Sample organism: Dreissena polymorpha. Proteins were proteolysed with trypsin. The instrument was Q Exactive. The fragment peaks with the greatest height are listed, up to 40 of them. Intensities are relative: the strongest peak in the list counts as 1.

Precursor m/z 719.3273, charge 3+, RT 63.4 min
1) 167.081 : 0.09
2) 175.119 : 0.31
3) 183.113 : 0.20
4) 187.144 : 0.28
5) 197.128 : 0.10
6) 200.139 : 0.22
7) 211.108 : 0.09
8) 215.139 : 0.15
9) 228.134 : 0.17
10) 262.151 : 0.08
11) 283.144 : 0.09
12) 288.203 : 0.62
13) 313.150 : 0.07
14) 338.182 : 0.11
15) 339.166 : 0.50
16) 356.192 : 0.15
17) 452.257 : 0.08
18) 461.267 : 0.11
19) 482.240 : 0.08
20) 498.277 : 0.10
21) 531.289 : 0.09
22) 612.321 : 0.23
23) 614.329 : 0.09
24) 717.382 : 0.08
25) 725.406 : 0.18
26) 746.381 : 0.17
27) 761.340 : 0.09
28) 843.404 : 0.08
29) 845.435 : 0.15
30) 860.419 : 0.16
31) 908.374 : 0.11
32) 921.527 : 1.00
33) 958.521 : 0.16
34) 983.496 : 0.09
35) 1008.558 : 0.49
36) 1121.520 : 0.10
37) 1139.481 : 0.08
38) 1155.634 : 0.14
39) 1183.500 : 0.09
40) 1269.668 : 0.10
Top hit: TLEAAM[Oxidation]C[Carbamidomethyl]LENFNSQNIER (0.90)
PTMs: oxidation on M6 and carbamidomethylation on C7; From protein: Actin-related protein 2/3 complex subunit 4 (DPMN_120424, A0A9D4GJS2); Protein positions: 15-32; Observed mass: 2154.960 Da
Explained peaks: y1 (175.12); a2 (187.14); y6 (746.38); y7 (860.42); b2 (215.14); y9 (1121.52); b2-H2O (197.13); y4 (531.29); y7-NH3 (843.40)
Looks chimeric with: QVQLYGPTNFSPVINHVSR/3 at m/z 719.38, with b2 (228.13); y2 (262.15); b3 (356.19); y4 (498.28); y5 (612.32); y6 (725.41); y8 (921.53); y9 (1008.56); y10 (1155.63); y11 (1269.67)